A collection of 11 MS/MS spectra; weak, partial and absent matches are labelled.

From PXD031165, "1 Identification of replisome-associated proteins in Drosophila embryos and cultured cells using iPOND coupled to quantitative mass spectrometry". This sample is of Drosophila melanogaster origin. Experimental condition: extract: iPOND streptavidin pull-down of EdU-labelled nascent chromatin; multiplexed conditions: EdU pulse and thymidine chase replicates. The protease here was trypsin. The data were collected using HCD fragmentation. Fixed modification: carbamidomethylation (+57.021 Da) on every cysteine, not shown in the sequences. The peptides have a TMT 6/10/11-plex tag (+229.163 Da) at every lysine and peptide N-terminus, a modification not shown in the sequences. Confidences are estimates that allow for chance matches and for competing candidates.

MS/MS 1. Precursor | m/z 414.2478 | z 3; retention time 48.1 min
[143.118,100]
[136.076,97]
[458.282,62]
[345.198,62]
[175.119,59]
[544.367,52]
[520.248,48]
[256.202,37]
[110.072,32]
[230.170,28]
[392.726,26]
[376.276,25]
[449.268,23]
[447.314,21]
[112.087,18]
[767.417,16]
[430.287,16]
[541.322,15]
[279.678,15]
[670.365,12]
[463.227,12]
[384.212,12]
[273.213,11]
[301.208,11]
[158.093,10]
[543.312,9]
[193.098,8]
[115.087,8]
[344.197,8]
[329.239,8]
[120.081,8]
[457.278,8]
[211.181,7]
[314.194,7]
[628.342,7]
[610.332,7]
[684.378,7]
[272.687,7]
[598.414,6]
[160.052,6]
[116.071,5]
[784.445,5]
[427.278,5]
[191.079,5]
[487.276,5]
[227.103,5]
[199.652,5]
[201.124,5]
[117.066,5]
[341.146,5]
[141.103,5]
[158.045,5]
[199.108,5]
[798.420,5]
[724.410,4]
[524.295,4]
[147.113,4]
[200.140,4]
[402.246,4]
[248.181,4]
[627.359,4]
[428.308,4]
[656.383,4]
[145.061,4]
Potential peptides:
- INPQDLRR: 0.50
Precursor neutral mass: 1239.722 Da
Annotated peaks: y_1 175.119 | cleaved tag 230.170 | y_6++ 392.726 | imm(R-NH3) 112.087 | y_6-NH3 767.417 | y_4-H2O 541.322 | y_5-NH3 670.365 | y_6-NH3++ 384.212 | y_1-NH3 158.093 | y_5++ 344.197 | y_2-NH3 314.194 | y_6 784.445 | y_3-NH3 427.278

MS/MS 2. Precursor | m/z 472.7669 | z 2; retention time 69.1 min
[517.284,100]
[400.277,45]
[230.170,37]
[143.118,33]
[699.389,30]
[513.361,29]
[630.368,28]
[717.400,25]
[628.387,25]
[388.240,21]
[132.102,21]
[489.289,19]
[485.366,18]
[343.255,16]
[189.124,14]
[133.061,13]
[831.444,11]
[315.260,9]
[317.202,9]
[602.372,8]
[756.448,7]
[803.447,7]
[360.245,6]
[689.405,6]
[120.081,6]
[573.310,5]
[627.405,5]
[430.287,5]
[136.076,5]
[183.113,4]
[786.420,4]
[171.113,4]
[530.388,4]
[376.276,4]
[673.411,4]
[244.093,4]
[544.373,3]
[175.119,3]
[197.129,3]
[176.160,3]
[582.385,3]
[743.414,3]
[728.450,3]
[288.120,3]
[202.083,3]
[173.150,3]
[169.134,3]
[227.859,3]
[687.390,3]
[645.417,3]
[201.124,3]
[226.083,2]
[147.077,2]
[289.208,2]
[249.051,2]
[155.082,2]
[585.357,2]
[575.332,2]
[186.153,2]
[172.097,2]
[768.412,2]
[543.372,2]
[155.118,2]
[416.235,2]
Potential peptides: none found
Precursor neutral mass: 943.519 Da

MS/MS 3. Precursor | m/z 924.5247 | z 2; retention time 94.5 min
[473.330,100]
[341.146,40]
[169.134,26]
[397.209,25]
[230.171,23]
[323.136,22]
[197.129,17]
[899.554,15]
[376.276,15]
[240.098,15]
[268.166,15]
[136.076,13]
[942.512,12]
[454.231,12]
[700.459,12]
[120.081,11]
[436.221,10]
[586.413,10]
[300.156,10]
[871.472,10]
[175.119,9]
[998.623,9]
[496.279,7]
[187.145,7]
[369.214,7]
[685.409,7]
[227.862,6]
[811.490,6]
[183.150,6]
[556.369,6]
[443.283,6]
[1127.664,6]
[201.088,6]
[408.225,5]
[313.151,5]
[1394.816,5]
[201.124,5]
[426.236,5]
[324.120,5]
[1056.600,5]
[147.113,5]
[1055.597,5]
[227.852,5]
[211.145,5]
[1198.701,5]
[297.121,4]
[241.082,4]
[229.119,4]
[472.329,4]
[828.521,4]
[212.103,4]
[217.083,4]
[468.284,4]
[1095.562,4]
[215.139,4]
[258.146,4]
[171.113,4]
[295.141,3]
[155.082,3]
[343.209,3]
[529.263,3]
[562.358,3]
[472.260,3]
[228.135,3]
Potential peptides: no reliable match
Precursor neutral mass: 1847.035 Da

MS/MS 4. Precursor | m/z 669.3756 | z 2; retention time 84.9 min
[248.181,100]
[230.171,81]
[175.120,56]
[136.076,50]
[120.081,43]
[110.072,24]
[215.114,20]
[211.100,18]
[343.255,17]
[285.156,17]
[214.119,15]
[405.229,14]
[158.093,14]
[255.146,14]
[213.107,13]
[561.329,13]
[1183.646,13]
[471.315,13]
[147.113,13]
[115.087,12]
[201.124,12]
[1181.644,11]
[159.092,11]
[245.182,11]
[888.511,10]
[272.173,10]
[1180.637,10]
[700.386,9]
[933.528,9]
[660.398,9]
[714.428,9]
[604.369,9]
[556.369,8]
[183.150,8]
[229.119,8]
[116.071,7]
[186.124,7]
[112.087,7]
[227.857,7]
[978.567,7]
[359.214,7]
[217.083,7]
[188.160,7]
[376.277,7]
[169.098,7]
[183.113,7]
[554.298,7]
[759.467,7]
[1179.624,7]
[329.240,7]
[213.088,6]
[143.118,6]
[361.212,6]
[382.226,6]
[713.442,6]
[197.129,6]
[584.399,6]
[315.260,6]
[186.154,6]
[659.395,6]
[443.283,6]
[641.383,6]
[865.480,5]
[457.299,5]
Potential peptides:
- LNFITDVMR: 0.50
Precursor neutral mass: 1336.737 Da
Annotated peaks: cleaved tag 230.171 | y_1 175.120 | imm(F) 120.081 | b_1 343.255 | y_3 405.229 | y_1-NH3 158.093 | b_6 933.528 | b_3 604.369 | imm(R-NH3) 112.087 | a_1 315.260 | b_2 457.299

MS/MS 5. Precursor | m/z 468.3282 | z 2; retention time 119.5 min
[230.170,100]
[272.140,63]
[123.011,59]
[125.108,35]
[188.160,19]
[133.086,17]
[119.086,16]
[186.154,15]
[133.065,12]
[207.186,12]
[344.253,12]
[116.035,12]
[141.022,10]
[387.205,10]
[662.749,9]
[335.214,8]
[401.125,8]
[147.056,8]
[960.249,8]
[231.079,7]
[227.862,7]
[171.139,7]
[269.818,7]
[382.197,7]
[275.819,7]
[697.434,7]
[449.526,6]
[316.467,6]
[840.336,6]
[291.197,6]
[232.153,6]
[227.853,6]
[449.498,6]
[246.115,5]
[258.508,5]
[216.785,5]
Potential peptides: no peptide assigned
Precursor neutral mass: 934.642 Da

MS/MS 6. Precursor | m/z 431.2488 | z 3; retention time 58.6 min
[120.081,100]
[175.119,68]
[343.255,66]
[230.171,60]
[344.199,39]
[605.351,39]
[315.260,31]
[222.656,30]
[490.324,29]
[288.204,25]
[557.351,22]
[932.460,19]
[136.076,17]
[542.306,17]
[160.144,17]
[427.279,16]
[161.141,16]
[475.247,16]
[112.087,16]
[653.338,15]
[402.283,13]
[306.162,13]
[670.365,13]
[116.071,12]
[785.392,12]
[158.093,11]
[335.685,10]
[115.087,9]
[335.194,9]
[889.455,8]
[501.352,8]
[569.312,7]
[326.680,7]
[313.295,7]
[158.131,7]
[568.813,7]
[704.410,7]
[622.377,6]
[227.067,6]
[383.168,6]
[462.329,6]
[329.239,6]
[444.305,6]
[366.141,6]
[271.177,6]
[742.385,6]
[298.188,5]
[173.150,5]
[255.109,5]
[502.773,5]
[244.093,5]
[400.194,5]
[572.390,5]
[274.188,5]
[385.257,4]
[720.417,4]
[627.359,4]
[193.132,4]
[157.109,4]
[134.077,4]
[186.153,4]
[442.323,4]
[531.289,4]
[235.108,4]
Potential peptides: unknown
Precursor neutral mass: 1290.725 Da

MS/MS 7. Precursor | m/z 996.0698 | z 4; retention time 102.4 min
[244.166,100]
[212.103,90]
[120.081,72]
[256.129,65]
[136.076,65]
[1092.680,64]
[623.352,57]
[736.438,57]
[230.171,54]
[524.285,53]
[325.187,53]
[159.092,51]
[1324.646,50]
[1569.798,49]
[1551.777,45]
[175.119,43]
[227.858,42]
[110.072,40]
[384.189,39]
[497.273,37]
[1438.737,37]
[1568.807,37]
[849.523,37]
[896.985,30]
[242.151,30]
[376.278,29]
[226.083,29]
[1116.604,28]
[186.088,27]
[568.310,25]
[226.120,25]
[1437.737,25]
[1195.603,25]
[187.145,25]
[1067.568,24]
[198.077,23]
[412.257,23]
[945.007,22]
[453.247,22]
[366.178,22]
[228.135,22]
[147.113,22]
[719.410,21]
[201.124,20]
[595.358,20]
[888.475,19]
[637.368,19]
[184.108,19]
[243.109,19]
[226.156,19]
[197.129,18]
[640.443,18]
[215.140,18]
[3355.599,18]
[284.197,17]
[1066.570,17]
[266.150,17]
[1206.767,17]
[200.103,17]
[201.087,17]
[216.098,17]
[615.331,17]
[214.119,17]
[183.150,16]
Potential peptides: no reliable match
Precursor neutral mass: 3980.250 Da

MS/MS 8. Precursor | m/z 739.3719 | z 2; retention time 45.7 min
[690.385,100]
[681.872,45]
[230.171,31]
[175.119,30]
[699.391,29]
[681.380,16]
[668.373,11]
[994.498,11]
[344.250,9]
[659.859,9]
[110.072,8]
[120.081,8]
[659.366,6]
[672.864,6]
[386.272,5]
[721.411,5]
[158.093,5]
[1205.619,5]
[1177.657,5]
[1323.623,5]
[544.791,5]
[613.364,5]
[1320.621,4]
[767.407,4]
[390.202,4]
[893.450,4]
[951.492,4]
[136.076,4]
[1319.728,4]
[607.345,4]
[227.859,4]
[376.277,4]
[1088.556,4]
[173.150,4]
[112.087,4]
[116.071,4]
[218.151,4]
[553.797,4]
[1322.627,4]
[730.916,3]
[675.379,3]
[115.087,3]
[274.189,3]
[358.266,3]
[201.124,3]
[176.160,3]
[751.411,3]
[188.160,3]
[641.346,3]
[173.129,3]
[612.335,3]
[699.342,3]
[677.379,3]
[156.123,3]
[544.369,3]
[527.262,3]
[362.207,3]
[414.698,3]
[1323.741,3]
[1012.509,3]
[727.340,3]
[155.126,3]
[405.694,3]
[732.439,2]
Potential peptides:
- CHAETQTVFR: 0.55
Precursor neutral mass: 1476.729 Da
Annotated peaks: cleaved tag 230.171 | y_1 175.119 | imm(H) 110.072 | imm(F) 120.081 | y_1-NH3 158.093 | b_1 390.202 | y_8 951.492 | y_9 1088.556 | imm(R-NH3) 112.087 | y_6 751.411 | a_4 699.342 | b_2 527.262 | a_1 362.207 | b_5++ 414.698 | b_4 727.340 | b_5-H2O++ 405.694

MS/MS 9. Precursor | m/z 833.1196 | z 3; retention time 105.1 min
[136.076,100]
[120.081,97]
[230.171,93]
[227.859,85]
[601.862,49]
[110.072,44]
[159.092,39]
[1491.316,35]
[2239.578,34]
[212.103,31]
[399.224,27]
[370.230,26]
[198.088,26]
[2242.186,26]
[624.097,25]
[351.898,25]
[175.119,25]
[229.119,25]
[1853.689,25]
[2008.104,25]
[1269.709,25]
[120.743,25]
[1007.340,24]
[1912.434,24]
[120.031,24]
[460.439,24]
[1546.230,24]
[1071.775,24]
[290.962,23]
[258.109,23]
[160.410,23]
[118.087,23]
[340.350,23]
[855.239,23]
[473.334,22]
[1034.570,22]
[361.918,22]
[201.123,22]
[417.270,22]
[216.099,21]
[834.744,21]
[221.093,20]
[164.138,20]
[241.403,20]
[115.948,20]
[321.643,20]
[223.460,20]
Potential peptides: no reliable match
Precursor neutral mass: 2496.337 Da

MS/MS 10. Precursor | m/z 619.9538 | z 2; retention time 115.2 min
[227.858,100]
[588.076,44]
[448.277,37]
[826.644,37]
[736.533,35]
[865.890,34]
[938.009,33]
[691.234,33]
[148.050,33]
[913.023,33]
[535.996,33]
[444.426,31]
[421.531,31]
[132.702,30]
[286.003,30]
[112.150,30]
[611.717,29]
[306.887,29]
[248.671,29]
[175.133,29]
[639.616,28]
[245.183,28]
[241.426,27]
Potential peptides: unassigned
Precursor neutral mass: 1237.893 Da

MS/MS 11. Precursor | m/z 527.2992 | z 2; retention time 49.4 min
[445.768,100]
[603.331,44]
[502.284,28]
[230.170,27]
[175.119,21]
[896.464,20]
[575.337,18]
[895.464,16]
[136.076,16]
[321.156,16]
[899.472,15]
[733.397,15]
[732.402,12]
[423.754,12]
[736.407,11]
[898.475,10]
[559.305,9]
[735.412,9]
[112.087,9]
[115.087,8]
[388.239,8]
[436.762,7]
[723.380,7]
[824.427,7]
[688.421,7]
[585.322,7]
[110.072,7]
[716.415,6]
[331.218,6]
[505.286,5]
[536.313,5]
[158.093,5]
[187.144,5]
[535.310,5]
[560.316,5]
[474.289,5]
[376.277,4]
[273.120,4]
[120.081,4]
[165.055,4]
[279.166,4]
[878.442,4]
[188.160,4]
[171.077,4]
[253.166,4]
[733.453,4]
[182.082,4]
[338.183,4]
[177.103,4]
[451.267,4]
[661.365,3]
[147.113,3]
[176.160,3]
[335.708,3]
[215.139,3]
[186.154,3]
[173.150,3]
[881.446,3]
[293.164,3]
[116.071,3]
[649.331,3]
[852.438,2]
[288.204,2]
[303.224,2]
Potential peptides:
- SASQYIR: 0.60
Precursor neutral mass: 1052.584 Da
Annotated peaks: b_4 603.331 | cleaved tag 230.170 | y_1 175.119 | a_4 575.337 | imm(Y) 136.076 | imm(R-NH3) 112.087 | b_2 388.239 | b_4-H2O 585.322 | y_1-NH3 158.093 | y_3 451.267 | y_5-NH3 649.331 | y_2 288.204